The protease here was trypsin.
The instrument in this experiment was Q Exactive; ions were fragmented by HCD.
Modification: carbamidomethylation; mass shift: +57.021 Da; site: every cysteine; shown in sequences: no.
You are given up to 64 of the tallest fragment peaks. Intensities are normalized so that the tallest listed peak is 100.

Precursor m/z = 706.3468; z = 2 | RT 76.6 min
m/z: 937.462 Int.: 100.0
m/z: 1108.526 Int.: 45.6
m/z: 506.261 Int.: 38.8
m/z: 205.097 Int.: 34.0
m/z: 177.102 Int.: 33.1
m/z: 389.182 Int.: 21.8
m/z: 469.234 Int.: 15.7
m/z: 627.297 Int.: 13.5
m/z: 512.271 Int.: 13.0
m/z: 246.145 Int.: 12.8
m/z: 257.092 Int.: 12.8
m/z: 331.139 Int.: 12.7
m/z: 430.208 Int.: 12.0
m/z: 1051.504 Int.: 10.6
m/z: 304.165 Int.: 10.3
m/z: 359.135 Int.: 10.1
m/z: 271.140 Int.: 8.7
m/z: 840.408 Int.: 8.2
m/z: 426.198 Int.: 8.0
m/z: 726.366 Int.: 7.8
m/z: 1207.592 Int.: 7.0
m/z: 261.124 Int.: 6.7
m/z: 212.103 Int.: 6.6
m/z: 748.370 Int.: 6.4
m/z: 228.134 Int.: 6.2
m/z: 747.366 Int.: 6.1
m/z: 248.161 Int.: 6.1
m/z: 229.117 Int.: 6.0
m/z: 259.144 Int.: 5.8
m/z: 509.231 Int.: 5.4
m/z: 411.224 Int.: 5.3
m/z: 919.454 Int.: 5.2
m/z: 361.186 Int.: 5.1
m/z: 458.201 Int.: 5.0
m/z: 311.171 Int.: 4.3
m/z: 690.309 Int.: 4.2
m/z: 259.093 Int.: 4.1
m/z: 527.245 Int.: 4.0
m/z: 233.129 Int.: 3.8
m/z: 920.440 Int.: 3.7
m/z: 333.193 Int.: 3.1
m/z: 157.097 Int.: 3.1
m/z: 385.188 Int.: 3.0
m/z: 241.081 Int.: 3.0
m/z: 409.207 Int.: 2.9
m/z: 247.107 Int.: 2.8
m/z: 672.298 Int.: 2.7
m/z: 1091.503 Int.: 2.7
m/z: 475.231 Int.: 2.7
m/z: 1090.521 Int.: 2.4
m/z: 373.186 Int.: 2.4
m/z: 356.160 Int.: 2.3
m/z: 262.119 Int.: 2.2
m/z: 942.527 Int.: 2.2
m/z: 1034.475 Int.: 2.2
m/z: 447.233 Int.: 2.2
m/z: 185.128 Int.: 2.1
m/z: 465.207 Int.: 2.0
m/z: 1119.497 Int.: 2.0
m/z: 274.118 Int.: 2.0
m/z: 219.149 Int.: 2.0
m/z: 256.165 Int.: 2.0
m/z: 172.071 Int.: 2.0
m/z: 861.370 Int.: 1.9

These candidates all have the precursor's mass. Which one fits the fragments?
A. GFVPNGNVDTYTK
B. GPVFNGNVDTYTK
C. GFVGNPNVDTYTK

It's C: GFVGNPNVDTYTK. Matched b and y ions stand at 10 for A, 6 for B and 15 for C.

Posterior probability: 99%
Fragment assignments: {"internal VG": 157.097, "internal GN": 172.071, "a2": 177.102, "b2": 205.097, "internal NP": 212.103, "y2": 248.161, "internal VGN": 271.140, "b3": 304.165, "internal PNV": 311.171, "a4": 333.193, "b4": 361.186, "y3": 411.224, "internal PNVD": 426.198, "a5": 447.233, "b5-NH3": 458.201, "y8++": 469.234, "b5": 475.231, "y4": 512.271, "internal PNVDT": 527.245, "y5": 627.297, "internal PNVDTY": 690.309, "y6": 726.366, "y7": 840.408, "y8-H2O": 919.454, "y8-NH3": 920.440, "y8": 937.462, "y9-NH3": 1034.475, "y9": 1051.504, "y10-H2O": 1090.521, "y10-NH3": 1091.503, "y10": 1108.526, "y11": 1207.592}